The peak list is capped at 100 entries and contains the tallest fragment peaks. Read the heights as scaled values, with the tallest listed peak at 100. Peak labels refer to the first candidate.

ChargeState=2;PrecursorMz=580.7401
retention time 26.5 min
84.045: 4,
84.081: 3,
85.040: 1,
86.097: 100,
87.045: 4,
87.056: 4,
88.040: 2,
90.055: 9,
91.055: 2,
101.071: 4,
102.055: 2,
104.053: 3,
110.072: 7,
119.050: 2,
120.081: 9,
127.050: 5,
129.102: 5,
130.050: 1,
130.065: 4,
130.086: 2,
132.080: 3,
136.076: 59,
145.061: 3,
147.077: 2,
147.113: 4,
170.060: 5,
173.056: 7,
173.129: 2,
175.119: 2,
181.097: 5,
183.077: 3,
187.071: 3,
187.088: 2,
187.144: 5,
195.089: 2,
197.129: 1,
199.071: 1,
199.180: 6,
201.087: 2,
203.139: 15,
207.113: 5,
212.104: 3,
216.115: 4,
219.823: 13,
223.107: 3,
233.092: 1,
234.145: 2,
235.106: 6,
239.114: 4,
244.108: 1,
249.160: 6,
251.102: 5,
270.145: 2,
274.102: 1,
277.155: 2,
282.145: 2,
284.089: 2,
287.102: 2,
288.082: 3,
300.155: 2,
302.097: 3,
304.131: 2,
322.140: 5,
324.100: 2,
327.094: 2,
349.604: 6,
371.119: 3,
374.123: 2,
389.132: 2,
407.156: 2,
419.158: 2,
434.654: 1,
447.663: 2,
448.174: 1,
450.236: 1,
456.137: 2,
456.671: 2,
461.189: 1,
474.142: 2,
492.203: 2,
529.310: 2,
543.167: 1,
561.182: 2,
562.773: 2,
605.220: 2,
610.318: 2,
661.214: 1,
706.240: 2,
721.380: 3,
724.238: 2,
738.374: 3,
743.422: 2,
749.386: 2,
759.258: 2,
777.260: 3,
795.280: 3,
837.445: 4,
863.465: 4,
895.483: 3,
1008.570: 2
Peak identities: 90.055 is y1 +A | 203.139 is y2 +L | 173.056 is b2 +GD | 288.082 is b3 +D | 474.142 is b5 +GE | 561.182 is b6 +S | 724.238 is b7 +Y | 795.280 is b8 +A | 327.094 is b4-H2O | 456.137 is b5-H2O | 543.167 is b6-H2O | 706.240 is b7-H2O | 777.260 is b8-H2O | 145.061 is a2 | 187.071 is internal-GE | 207.113 is internal-YA-CO | 223.107 is internal-SY-CO | 233.092 is internal-SY-H2O | 235.106 is internal-YA | 249.160 is internal-YL-CO | 251.102 is internal-SY | 274.102 is internal-GES | 277.155 is internal-YL | 284.089 is internal-DGE-H2O | 302.097 is internal-DGE | 304.131 is internal-SYA-H2O | 322.140 is internal-SYA | 389.132 is internal-DGES | 84.045 is immonium E-H2O | 86.097 is immonium L/I | 88.040 is immonium D | 102.055 is immonium E | 136.076 is immonium Y
Sequence: GDDGESYAYLA
P(correct): 0.99
Alternative assignments: none found
Elemental formula: C50H69N11O21
Mass error: -1.1 ppm
Share of listed intensity explained: 57%
Bonds covered: 8 of 10
Species: Saccharomyces cerevisiae
Order not fixed by the main ion series: G1-D2, G4-E5

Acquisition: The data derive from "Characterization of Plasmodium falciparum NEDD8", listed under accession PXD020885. Material from Saccharomyces cerevisiae was analysed. The sample: strain: BY4741; material: anti-HA immunoprecipitate of cell lysate; genotype: rub1 deletion expressing HA-tagged yeast Rub1; treatment: anti-HA immunoprecipitation; medium: YPD; extract: in-gel tryptic digest. The peptides come from proteins digested with trypsin. Mass spectrometer Q Exactive HF, fragmentation HCD.